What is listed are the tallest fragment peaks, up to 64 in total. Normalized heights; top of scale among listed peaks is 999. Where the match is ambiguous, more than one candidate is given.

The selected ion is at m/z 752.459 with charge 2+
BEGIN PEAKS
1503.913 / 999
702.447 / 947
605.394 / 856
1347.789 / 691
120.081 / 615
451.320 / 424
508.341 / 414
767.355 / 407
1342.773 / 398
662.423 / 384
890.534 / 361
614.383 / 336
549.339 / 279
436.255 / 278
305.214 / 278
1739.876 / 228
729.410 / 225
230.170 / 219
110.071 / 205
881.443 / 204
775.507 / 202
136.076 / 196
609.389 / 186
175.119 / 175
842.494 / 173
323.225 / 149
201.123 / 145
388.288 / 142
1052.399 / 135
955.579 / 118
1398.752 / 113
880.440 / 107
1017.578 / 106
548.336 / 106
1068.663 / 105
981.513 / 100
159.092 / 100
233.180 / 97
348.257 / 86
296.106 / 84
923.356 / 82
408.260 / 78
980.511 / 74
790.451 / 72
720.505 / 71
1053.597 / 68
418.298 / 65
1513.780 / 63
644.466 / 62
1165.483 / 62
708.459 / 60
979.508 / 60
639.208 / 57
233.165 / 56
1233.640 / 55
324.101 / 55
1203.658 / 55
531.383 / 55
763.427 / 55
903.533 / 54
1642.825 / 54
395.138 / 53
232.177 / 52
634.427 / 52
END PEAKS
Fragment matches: y1 451.320, y2 614.383, y3 729.410, y4 842.494, y5 955.579, y6 1068.663, b1 436.255, b2 549.339, b3 662.423, b4 775.507, b5 890.534, b6 1053.597, a1 408.260, a3 634.427, precursor 1503.913, Y immonium 136.076, intact tag 305.214
Proposed sequence: (+304.21)-MLLIDYK(+304.21)
Confidence: 99%
Modified residues: a TMTpro tag on the N-terminus and a TMTpro tag on K7; Monoisotopic mass: 1502.9028 Da; Explained intensity: 35%; Bonds covered: 6 of 6; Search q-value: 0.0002; Source protein: Plexin-A4 (Plxna4, D3ZES7); Position in protein: 116-122; Organism: Rattus norvegicus; Precursor neutral mass: 1502.903 Da; Order taken from the database: none

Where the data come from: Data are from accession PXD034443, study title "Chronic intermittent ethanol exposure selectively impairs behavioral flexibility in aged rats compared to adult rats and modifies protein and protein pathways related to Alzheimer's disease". Source species: Rattus norvegicus. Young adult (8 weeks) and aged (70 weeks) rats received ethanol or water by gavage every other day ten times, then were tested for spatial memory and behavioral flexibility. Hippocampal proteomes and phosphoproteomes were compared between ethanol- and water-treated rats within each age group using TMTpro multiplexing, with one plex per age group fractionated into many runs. Conditions of this sample: material: hippocampus; time: young adult (8 weeks old at start); tmt mix: ethanol gavage and water gavage rats; fraction: 17. Protease: trypsin. The instrument was Q Exactive HF.